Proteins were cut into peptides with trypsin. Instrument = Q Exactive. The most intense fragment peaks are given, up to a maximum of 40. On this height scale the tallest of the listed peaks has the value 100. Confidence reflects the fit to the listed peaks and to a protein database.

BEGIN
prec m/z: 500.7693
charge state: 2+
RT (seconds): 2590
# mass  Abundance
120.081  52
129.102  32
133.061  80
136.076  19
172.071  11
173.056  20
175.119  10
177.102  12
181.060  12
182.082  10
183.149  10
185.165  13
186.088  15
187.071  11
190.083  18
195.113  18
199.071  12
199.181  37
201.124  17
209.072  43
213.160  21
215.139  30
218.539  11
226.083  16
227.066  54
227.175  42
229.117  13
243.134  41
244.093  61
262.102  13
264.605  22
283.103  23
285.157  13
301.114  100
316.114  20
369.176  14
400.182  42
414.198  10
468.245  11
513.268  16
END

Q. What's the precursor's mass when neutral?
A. Mass (neutral) 999.524 Da, computed as (m/z − 1.00728) × 2.

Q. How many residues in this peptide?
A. The peptide has 9 residues.

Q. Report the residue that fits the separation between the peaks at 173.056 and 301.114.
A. Spacing 128.058 -> glutamine (Q), residue mass 128.059.

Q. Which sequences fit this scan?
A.
1. DGQVILLEN (99%)

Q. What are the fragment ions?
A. 133.06 y1, 262.10 y2, 173.06 b2, 301.11 b3, 400.18 b4, 513.27 b5, 244.09 y2-H2O, 283.10 b3-H2O, 285.16 internal GQV

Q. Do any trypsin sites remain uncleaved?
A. The peptide contains none.

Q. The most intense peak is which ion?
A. The peak at m/z 301.114 is assigned to b3, which represents the first 3 residues (DGQ), charge 1+.

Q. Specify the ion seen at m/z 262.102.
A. The peak at m/z 262.102 is assigned to y2, which represents the last 2 residues (EN), charge 1+.

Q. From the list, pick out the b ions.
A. b2, b3, b4 and b5.